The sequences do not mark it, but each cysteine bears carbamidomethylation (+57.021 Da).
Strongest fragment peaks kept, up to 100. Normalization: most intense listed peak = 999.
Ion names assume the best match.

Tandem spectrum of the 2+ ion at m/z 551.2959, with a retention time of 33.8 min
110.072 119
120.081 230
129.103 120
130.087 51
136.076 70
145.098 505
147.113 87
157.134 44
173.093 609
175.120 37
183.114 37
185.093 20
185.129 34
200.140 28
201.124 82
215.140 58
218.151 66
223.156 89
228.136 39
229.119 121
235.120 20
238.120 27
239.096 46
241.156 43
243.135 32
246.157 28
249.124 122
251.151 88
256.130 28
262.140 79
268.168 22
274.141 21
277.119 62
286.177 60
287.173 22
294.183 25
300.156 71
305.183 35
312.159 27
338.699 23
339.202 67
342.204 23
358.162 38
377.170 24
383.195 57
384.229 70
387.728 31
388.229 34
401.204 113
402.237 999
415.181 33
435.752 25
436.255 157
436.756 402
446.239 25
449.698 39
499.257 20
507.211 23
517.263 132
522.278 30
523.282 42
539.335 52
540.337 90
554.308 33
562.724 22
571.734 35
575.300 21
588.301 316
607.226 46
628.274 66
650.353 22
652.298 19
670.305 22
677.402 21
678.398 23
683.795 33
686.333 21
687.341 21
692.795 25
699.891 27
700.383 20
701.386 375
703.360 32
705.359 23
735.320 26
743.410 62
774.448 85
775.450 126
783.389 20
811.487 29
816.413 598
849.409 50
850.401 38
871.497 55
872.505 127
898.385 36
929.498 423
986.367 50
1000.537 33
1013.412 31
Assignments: 147.113 is y(1); 218.151 is y(2); 305.183 is y(3); 402.237 is y(4); 517.263 is y(5); 588.301 is y(6); 701.386 is y(7); 816.413 is y(8); 929.498 is y(9); 1000.537 is y(10); 173.093 is b(2); 286.177 is b(3); 401.204 is b(4); 129.103 is y(1)-H2O; 130.087 is y(1)-NH3; 200.140 is y(2)-H2O; 201.124 is y(2)-NH3; 287.173 is y(3)-H2O; 384.229 is y(4)-H2O; 499.257 is y(5)-H2O; 268.168 is b(3)-H2O; 383.195 is b(4)-H2O; 145.098 is a(2); 157.134 is int. AL-CO; 185.093 is int. PS; 185.129 is int. AL; 229.119 is int. LD; 238.120 is int. PSA-H2O; 256.130 is int. PSA; 300.156 is int. ALD; 342.204 is int. LDL; 415.181 is int. DLAD
Peptide matches:
  TALDLADPSAK [very strong, 99%]
Monoisotopic mass: 1100.5714 Da
Cleavages seen: 10 of 10
Protein match: Poly [ADP-ribose] polymerase tankyrase-2 (TNKS2, Q9H2K2)

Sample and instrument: The sample analysed here came from Homo sapiens. The digesting enzyme was trypsin. Peptides were fragmented with HCD.